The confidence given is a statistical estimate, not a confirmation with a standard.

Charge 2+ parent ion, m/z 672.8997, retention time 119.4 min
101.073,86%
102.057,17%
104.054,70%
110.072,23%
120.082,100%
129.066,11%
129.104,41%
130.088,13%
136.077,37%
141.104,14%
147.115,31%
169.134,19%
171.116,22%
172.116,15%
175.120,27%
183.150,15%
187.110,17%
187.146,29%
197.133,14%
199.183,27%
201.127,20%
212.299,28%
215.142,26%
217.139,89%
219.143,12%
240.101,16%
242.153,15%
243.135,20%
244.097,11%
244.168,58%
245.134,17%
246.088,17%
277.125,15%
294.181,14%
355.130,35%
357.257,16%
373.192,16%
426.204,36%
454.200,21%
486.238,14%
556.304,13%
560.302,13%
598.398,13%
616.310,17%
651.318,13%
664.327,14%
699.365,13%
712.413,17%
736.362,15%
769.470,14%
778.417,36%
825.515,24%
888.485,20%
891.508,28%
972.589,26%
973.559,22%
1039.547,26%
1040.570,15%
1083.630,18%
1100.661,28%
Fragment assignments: y1 +K at 147.115 | y2 +P at 244.168 | y3 +L at 357.257 | y5 +QI at 598.398 | y7 +NL at 825.515 | y8 +F at 972.589 | y9 +Q at 1100.661 | b2 +ML at 245.134 | b3 +Q at 373.192 | y1-18 at 129.104 | y1-17 at 130.088 | y9-17 at 1083.630 | a2 at 217.139 | imm. Q at 101.073 | imm. M at 104.054 | imm. F at 120.082
Proposed sequence: MLQFNLQILPK (99%)
Modifications: none | Species: Homo sapiens | Observed mass: 1343.785 Da | Peptide ends: one end was not made by the enzyme | Order not fixed by the main ion series: M1-L2, N5-L6, Q7-I8

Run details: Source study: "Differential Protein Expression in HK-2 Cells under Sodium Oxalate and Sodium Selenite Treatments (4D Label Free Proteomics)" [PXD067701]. Sample: Homo sapiens. The sample: strain: HK-2; material: cells. The digestion used trypsin. Recorded with HCD fragmentation (instrument: Q Exactive).